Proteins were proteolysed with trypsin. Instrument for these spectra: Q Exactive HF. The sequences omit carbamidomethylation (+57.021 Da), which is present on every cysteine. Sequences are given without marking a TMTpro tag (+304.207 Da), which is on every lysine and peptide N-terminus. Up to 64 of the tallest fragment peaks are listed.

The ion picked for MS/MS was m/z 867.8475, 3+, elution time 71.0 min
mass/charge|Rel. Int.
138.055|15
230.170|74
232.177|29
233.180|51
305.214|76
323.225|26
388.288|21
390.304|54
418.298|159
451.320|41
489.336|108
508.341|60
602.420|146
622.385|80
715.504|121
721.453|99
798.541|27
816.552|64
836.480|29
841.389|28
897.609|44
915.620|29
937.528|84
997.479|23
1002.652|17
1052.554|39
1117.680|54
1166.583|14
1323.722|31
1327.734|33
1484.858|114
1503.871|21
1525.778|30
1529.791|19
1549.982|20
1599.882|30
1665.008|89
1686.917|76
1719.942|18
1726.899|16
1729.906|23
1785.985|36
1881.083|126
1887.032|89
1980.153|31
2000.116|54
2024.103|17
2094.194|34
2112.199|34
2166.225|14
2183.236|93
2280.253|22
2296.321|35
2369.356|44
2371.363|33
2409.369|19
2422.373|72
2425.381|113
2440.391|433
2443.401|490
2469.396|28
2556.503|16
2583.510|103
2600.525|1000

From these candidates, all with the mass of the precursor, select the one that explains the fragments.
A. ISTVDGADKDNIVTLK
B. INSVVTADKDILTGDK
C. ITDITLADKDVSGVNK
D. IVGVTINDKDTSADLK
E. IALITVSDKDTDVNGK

(E)
Totals of matched b and y ions: 2 for A, 2 for B, 4 for C, 2 for D and 26 for E.

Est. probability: 99%
Assigned peaks: 305.214 is whole tag, 390.304 is a(1), 418.298 is b(1), 451.320 is y(1), 489.336 is b(2), 508.341 is y(2), 602.420 is b(3), 622.385 is y(3), 715.504 is b(4), 721.453 is y(4), 798.541 is b(5)-H2O, 816.552 is b(5), 836.480 is y(5), 897.609 is b(6)-H2O, 915.620 is b(6), 937.528 is y(6), 1002.652 is b(7), 1052.554 is y(7), 1117.680 is b(8), 1484.858 is y(8), 1549.982 is b(9), 1599.882 is y(9), 1665.008 is b(10), 1686.917 is y(10), 1785.985 is y(11), 1881.083 is b(12), 1887.032 is y(12), 1980.153 is b(13), 2000.116 is y(13), 2094.194 is b(14), 2166.225 is y(15)-H2O